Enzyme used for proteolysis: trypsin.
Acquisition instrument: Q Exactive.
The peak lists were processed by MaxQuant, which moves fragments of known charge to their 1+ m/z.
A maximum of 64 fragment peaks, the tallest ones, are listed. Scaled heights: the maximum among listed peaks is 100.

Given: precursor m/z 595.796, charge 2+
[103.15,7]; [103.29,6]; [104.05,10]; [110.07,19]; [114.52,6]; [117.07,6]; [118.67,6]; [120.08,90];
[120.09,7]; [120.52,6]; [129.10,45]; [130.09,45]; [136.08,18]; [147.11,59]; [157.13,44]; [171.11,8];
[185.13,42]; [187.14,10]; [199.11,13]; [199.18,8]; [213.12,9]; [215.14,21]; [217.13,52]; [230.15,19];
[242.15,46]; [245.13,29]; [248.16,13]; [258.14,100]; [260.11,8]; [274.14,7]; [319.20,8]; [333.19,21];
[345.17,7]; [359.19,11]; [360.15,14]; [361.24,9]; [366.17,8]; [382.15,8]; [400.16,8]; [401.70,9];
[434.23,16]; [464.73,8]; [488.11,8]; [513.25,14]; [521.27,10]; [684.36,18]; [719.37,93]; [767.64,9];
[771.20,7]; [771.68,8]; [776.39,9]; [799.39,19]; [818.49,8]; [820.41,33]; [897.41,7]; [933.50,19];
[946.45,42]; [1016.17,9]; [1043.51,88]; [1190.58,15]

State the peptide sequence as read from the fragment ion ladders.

Precursor record: m/z 595.796 | charge 2+ | neutral mass 1189.577 Da.

From a start of water plus a proton (19.018), the y ions read from the C-terminal end:
y1 147.11: +128.09 = K
y2 248.16: +101.05 = T
y3 319.20: +71.04 = A
y ion 684.36: +365.16 = an unresolved gap
y ion 799.39: +115.03 = D
y ion 946.45: +147.06 = F
y ion 1043.51: +97.06 = P
The last y ion falls 147.07 short of MH+, which corresponds to F

Result: FPFD[gap 365.16]ATK, incomplete where a mass is shown.

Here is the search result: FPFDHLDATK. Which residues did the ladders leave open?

The gap of 365.16 is HLD, calculated 365.170.
The whole peptide comes to 1189.577 Da, against 1189.577 measured.

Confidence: secure
Ions assigned: {"y1": 147.11, "y2": 248.16, "y3": 319.20, "y6": 684.36, "y7": 799.39, "y8": 946.45, "y9": 1043.51, "b2": 245.13, "y1-H2O": 129.10, "y1-NH3": 130.09, "y2-H2O": 230.15, "y8-H2O++": 464.73, "y9-H2O++": 513.25, "a2": 217.13, "p": 1190.58, "int. PFD": 360.15, "int. DHL": 366.17, "int. FDH": 400.16, "Imm-H": 110.07, "Imm-F": 120.08}